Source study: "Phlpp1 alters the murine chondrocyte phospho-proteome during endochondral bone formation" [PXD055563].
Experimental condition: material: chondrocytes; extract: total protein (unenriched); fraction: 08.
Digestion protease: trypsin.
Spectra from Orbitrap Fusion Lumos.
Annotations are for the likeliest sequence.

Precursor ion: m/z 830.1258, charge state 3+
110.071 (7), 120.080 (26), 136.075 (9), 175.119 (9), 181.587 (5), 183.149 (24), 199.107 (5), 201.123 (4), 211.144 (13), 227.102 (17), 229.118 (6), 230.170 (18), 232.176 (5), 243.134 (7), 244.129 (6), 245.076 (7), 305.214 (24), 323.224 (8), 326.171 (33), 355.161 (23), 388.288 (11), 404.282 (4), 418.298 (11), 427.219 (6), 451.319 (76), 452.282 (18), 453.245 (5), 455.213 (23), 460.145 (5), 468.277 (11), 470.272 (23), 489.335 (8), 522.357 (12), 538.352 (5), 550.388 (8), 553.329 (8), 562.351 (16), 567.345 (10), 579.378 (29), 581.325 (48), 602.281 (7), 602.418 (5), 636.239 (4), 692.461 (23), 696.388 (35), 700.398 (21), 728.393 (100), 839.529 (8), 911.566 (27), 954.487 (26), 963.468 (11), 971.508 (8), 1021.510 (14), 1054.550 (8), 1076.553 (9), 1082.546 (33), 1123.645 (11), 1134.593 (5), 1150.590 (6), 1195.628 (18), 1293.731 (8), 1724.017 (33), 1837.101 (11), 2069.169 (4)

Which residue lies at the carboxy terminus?
It is lysine (K).

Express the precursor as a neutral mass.
A neutral mass of 2487.356 Da follows from (m/z − 1.00728) × 3.

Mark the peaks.
120.080: Imm-F | 183.149: int. LP-CO | 199.107: int. PE-CO | 201.123: int. LD-CO | 211.144: int. LP | 227.102: int. PE | 229.118: int. LD | 245.076: int. DE | 305.214: tag ion | 326.171: int. PLD | 355.161: int. PEQ | 451.319: y1 | 452.282: b1 | 455.213: int. PLDE | 553.329: a2 | 562.351: y2-NH3 | 579.378: y2 | 581.325: b2 | 602.281: int. PLDEF | 692.461: y3 | 700.398: a3 | 728.393: b3 | 839.529: y4 | 954.487: b5 | 1054.550: a6 | 1082.546: b6 | 1195.628: b7 | 1293.731: y8

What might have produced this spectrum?
[+304.2071]-FEFPEQLPLDEFLQK[+304.2071]
Match confidence: high
Alternative assignments: n/a

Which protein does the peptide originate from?
Ubiquitin carboxyl-terminal hydrolase 7 (Usp7, Q6A4J8), residues 426 to 440.

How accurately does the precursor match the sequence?
Calc. m/z 830.1255, error +0.4 ppm.

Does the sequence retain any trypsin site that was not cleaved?
No missed sites.

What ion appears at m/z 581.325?
The ion observed at m/z 581.325 is b2. It represents the first 2 residues (FE), charge 1+.